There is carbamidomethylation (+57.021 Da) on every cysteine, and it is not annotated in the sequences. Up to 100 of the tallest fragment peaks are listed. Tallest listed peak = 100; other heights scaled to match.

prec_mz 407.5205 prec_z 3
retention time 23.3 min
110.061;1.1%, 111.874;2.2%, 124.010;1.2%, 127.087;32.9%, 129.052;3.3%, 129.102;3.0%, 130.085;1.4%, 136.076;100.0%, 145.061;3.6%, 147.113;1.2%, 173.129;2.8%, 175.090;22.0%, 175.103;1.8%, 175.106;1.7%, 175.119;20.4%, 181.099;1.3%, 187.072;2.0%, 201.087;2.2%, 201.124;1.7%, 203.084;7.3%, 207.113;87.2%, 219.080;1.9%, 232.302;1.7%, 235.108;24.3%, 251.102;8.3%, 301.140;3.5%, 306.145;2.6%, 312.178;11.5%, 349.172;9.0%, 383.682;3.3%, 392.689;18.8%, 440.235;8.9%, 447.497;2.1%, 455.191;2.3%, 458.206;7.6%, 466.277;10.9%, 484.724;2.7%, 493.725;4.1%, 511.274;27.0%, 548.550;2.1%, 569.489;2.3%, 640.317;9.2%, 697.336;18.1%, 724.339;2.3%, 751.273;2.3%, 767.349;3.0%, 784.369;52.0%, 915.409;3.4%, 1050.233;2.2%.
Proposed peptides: {"AYAMSGEAQHR": "99%"}
Molecular formula: C50H77N17O17S | Calculated monoisotopic mass: 1219.5404 Da | Share of listed intensity explained: 83% | Bonds covered: 9 of 10 | Order taken from the database: A1-Y2
Identified fragments: 136.08 (immonium Y), 145.06 (internal SG), 175.09 (internal AM-CO), 175.12 (y1), 187.07 (internal GE), 201.09 (internal EA), 203.08 (internal AM), 207.11 (a2), 219.08 (internal MS), 235.11 (b2), 306.15 (b3), 312.18 (y2), 349.17 (y6^2+), 383.68 (y7-H2O^2+), 392.69 (y7^2+), 440.24 (y3), 458.21 (y8^2+), 484.72 (y9-H2O^2+), 493.73 (y9^2+), 511.27 (y4), 640.32 (y5), 697.34 (y6), 767.35 (y7-NH3), 784.37 (y7), 915.41 (y8)

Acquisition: Sample source (organism): Homo sapiens. Protein cleavage by trypsin. Peptide fragmentation: HCD.